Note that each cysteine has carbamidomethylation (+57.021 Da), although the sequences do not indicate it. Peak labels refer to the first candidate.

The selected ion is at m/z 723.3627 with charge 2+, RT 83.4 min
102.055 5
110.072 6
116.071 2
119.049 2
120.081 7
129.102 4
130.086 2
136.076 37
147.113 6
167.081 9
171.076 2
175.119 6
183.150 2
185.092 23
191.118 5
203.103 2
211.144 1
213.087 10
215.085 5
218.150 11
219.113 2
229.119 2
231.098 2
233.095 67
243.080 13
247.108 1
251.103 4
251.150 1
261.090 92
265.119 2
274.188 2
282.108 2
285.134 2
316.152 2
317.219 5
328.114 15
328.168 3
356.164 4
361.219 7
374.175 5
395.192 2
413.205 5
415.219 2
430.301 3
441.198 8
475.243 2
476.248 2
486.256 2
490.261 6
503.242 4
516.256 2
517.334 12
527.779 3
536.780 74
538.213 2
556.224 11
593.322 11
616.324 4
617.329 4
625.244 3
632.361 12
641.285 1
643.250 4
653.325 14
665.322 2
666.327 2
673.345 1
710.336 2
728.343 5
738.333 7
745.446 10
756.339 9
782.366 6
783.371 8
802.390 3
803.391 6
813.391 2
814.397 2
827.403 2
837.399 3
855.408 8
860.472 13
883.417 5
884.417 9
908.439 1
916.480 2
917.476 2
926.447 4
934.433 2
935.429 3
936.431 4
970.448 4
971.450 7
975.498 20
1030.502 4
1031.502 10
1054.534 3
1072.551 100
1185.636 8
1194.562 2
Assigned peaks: y10 at 1072.551, b2 at 261.090, y10++ at 536.780, a2 at 233.095, internal PD-CO at 185.092, y9 at 975.498, internal PDD at 328.114, b2-H2O at 243.080, y8 at 860.472, y5 at 517.334, y6 at 632.361, internal PDDID at 556.224, y2 at 218.150, y11++ at 593.322, y7 at 745.446, internal PD at 213.087, internal LPDD at 441.198, y11 at 1185.636, y1 at 147.113, b3 at 374.175, y3 at 317.219, a1 at 102.055, y1-H2O at 129.102, b3-H2O at 356.164, y4 at 430.301, y10-H2O++ at 527.779, y10-H2O at 1054.534, internal IDS at 316.152, y1-NH3 at 130.086, internal DSLV at 415.219, internal DI at 229.119, internal LP-CO at 183.150, internal LP at 211.144
Peptide call: EMLPDDIDSLVAK
Probability: 99%
Elemental formula: C62H104N14O23S
Theoretical neutral mass: 1444.7119 Da
Precursor mass error: -0.8 ppm
Explained intensity: 66%
Precursor neutral mass: 1444.711 Da
Residues whose order the peaks leave open: E1-M2

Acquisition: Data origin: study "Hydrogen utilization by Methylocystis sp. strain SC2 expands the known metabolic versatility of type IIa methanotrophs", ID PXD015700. The sample originates from Methylocystis hydrogenophila. Experimental condition: strain: SC2; material: cells. Digestion was done with trypsin. Measured on Q Exactive.